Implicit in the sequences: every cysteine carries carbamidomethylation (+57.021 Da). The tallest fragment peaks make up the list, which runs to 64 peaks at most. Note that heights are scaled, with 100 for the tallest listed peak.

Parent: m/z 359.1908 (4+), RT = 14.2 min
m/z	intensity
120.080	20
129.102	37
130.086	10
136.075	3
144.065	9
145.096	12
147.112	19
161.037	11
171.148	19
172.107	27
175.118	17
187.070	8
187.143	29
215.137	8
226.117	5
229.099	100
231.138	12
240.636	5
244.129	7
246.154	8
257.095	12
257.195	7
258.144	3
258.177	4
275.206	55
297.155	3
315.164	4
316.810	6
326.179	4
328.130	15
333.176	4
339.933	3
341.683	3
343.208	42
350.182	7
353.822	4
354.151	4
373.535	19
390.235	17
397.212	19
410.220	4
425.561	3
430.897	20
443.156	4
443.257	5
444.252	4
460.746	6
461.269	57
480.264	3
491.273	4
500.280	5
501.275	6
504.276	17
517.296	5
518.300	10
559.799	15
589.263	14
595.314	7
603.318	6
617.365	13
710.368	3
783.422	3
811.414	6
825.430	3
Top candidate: [Acetyl]-TTAHRPTFHPAR
Posterior probability: 0.99
Other contenders: none in contention
Modified residues: acetylation on the N-terminus
Elemental formula: C63H96N22O17
Calculated mass: 1432.7324 Da
Explained intensity: 27%
Cleavages seen: 9 of 11
Source protein: Spliceosome-associated protein CWC15 homolog (cwc-15, O45766)
Residues: 2-13
Taxon: Caenorhabditis elegans
Measured neutral mass: 1432.734 Da
Residues the ladder does not order: P6-F8
Ions assigned:
| m/z | ion |
|---|---|
| 120.080 | imm(F) |
| 144.065 | b1 |
| 172.107 | y3²⁺ |
| 175.118 | y1 |
| 240.636 | y4²⁺ |
| 246.154 | y2 |
| 326.179 | y3-NH3 |
| 343.208 | y3 |
| 373.535 | y9³⁺ |
| 397.212 | y10³⁺ |
| 430.897 | y11³⁺ |
| 480.264 | y4 |
| 491.273 | y8²⁺ |
| 559.799 | y9²⁺ |
| 595.314 | y10²⁺ |
| 710.368 | y6-H2O |
| 825.430 | y7 |

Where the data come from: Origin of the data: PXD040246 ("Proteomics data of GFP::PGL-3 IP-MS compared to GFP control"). Sample origin: Caenorhabditis elegans. Conditions of this sample: material: embryos; treatment: heat stress (26 °C); extract: GFP-Trap immunoprecipitation. Digest: trypsin. Spectra were acquired by HCD fragmentation; the instrument was Orbitrap Exploris 480.